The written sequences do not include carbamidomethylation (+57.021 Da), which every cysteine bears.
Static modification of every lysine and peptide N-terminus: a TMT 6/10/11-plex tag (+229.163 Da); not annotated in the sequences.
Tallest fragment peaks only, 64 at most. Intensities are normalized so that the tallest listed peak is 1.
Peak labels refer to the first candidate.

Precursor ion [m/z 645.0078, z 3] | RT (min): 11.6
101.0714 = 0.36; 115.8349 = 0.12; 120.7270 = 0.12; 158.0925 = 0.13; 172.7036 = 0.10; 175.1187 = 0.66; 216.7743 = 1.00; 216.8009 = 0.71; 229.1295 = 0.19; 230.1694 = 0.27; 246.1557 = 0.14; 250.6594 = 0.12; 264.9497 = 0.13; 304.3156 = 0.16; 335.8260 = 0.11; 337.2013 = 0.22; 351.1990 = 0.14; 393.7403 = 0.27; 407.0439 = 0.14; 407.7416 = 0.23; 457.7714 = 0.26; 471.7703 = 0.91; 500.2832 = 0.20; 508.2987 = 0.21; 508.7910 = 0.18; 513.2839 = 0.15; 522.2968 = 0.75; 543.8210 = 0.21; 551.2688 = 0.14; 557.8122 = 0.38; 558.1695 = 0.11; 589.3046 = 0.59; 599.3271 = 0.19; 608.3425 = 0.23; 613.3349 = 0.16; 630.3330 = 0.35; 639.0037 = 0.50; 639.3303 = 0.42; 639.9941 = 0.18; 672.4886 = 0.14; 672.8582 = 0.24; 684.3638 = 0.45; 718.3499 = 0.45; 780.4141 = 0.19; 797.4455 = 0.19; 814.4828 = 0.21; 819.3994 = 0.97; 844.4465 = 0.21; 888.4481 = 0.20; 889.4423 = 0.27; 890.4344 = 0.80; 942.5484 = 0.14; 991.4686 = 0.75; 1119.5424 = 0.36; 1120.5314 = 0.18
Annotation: 175.1187 = y1+, 246.1557 = y2+, 589.3046 = y5+, 718.3499 = y6+, 819.3994 = y7+, 890.4344 = y8+, 991.4686 = y9+, 1119.5424 = y10+, 250.6594 = b2++, 351.1990 = b4++, 814.4828 = b5+, 407.7416 = b5++, 942.5484 = b6+, 471.7703 = b6++, 522.2968 = b7++, 557.8122 = b8++, 608.3425 = b9++, 672.8582 = b10++, 780.4141 = b12++, 844.4465 = b13++, 158.0925 = y1-NH3+, 229.1295 = y2-NH3+, 551.2688 = y10-H2O++, 684.3638 = b4-NH3+, 797.4455 = b5-NH3+, 513.2839 = b7-H2O++, 599.3271 = b9-H2O++, 639.0037 = prec-H2O+++, 639.3303 = prec-NH3+++, 101.0714 = immonium Q, 230.1694 = tag ion
Ranked matches:
* RNNSLQTATENTQAR, 0.99
Formula: C74[13C]4H134N27[15N]O29
Cleavages seen: 11 of 14
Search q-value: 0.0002
Source protein: peptidylprolyl isomerase (Fkbp15, A0A8I6A7U0)
Protein's organism: Rattus norvegicus
Residues the ladder does not order: R1-N2, N3-S4, N11-T12

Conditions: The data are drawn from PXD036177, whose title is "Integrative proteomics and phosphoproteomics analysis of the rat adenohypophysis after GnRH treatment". Sample organism: Rattus norvegicus. Sample conditions: material: adenohypophysis; multiplexed conditions: negative control and GnRH (gonadorelin) treated. Digestion was done with trypsin. The measurements used Q Exactive HF as the mass spectrometer and HCD for fragmentation.